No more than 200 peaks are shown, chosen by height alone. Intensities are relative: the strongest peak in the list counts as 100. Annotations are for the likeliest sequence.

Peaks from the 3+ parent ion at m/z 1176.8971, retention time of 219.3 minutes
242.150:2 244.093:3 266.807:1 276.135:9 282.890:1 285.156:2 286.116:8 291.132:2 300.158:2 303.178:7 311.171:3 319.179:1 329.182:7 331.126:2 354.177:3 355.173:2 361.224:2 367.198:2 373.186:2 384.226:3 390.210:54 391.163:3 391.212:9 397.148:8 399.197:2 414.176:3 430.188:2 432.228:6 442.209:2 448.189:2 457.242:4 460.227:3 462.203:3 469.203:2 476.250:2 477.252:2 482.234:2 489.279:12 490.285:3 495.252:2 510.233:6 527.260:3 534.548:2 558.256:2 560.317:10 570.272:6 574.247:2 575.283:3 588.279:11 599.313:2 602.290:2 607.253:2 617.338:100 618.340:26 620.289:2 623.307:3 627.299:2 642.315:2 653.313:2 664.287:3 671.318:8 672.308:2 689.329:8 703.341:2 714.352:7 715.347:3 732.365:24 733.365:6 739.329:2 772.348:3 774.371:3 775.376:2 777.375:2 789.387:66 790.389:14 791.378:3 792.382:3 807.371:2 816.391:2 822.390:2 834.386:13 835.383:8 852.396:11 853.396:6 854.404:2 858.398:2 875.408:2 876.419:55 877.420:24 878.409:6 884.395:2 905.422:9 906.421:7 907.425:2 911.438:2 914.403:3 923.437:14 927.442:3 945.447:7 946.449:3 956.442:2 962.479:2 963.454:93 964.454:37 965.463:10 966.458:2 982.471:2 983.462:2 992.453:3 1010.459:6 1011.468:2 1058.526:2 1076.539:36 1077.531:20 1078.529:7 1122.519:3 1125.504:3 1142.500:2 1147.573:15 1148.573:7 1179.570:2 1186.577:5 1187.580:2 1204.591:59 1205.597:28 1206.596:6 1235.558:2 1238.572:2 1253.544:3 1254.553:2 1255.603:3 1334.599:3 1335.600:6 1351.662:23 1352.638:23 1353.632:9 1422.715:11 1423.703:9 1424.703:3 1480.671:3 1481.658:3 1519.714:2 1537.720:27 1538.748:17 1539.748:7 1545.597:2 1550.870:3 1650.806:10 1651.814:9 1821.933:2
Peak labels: 303.178 y2 +QR, 390.210 y3 +S, 489.279 y4 +V, 560.317 y5 +A, 617.338 y6 +G, 732.365 y7 +N[+0.9840], 789.387 y8 +G, 876.419 y9 +S, 963.454 y10 +S, 482.234 y10++, 1076.539 y11 +L, 1147.573 y12 +A, 1204.591 y13 +G, 1351.662 y14 +F, 1422.715 y15 +A, 1537.720 y16 +D, 1650.806 y17 +I, 460.227 b5, 588.279 b6 +Q, 689.329 b7 +T, 852.396 b8 +Y, 923.437 b9 +A, 1010.459 b10 +S, 1125.504 b11 +D, 1253.544 b12 +Q, 1352.638 b13 +V, 1480.671 b14 +Q, 373.186 y3-NH3, 714.352 y7-H2O, 772.348 y8-NH3, 858.398 y9-H2O, 945.447 y10-H2O, 1058.526 y11-H2O, 1186.577 y13-H2O, 703.341 y15-NH3++, 1519.714 y16-H2O, 442.209 b5-H2O, 570.272 b6-H2O, 671.318 b7-H2O, 672.308 b7-NH3, 834.386 b8-H2O, 905.422 b9-H2O, 992.453 b10-H2O, 1235.558 b12-H2O, 1334.599 b13-H2O, 1335.600 b13-NH3, 432.228 a5, 982.471 a10, 242.150 internal LQ, 244.093 internal DQ, 276.135 internal AFG, 285.156 internal NGL, 286.116 internal NNG, 300.158 internal IDA, 329.182 internal TGGL, 331.126 internal SDQ, 391.163 internal DAFG, 399.197 internal NNGL, 414.176 internal QNNG, 391.212 y3 isotope, 490.285 y4 isotope, 618.340 y6 isotope, 733.365 y7 isotope, 790.389 y8 isotope, 835.383 b8-H2O isotope, 853.396 b8 isotope, 854.404 b8 2nd isotope, 877.420 y9 isotope, 906.421 b9-H2O isotope, 907.425 b9-H2O 2nd isotope, 946.449 y10-H2O isotope, 964.454 y10 isotope, 965.463 y10 2nd isotope, 966.458 y10 3rd isotope, 1011.468 b10 isotope, 1148.573 y12 isotope, 1187.580 y13-H2O isotope, 1205.597 y13 isotope, 1206.596 y13 2nd isotope, 1254.553 b12 isotope, 1353.632 b13 isotope, 1651.814 y17 isotope
Interpretation: MTGGLQTYASDQVQNNGLIDAFGALSSGN[+0.9840]GAVSQR, 0.99
Chemical formula: C147H234N44O55S
Calculated mass: 3527.6587 Da
Bond coverage: 26 of 34
From protein: Calcium-activated chloride channel regulator 1 (CLCA1, A8K7I4)
Position in protein: 451-485
Taxon: Homo sapiens
Residues whose order the peaks leave open: M1-L5, N15-L18, Q34-R35

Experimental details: The sample originates from Homo sapiens. The sample: material: colon mucosa biopsy (sigmoid); clinical group: healthy control; method: nanoLC C18, Q Exactive Plus, positive DDA, label-free. Cleavage enzyme: trypsin. The method of fragmentation was HCD.